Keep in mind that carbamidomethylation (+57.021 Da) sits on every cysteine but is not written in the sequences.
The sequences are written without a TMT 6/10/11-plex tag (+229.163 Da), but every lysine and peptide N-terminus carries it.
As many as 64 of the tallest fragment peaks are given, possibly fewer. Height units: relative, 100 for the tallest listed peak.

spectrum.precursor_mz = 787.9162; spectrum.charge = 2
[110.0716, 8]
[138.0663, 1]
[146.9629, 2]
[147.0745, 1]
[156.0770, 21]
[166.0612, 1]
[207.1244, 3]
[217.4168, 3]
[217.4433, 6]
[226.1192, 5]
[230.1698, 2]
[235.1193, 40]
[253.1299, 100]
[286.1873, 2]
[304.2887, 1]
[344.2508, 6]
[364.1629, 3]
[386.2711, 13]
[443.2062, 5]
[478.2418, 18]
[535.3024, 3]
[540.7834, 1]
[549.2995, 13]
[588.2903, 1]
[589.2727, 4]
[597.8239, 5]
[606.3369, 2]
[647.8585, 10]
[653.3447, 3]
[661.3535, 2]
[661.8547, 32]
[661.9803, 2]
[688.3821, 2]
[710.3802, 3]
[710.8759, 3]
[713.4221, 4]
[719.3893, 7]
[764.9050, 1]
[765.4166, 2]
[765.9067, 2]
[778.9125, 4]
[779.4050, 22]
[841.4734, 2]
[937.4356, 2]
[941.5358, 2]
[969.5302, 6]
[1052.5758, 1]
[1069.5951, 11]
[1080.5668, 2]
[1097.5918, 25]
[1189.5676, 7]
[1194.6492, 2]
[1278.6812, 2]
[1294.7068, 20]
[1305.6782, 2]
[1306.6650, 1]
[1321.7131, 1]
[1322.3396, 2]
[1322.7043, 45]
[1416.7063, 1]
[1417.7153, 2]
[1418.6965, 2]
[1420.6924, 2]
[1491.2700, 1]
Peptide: RPTEQQQPQPH
Conf.: very strong
PTMs: only the fixed ones; Elemental formula: C64[13C]4H108N21[15N]O21; Theoretical neutral mass: 1573.8164 Da; Mass error: +0.9 ppm; Matched intensity: 84%; Bonds covered: 8 of 10; Precursor neutral mass: 1573.818 Da
Fragment matches: imm(H) at 110.0716; y1-H2O at 138.0663; y1 at 156.0770; internal QP at 226.1192; tag ion at 230.1698; y2-H2O at 235.1193; y2 at 253.1299; y3-NH3 at 364.1629; b1 at 386.2711; y4 at 478.2418; b7-NH3++ at 540.7834; b7++ at 549.2995; y5-NH3 at 589.2727; b8++ at 597.8239; b9-NH3++ at 653.3447; b9++ at 661.8547; b10++ at 710.3802; b10++ isotope at 710.8759; b4 at 713.4221; precursor-H2O++ at 778.9125; precursor-NH3++ at 779.4050; b5 at 841.4734; a6 at 941.5358; b6 at 969.5302; a7 at 1069.5951; b7-NH3 at 1080.5668; b7 at 1097.5918; y10 at 1189.5676; b8 at 1194.6492; a9 at 1294.7068; b9-NH3 at 1305.6782; b9 at 1322.7043

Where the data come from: The sample derives from Rattus norvegicus. Recorded for this sample: material: adenohypophysis; multiplexed conditions: negative control and GnRH (gonadorelin) treated. Protease for the digest: trypsin. Run on Q Exactive HF, fragmented with HCD.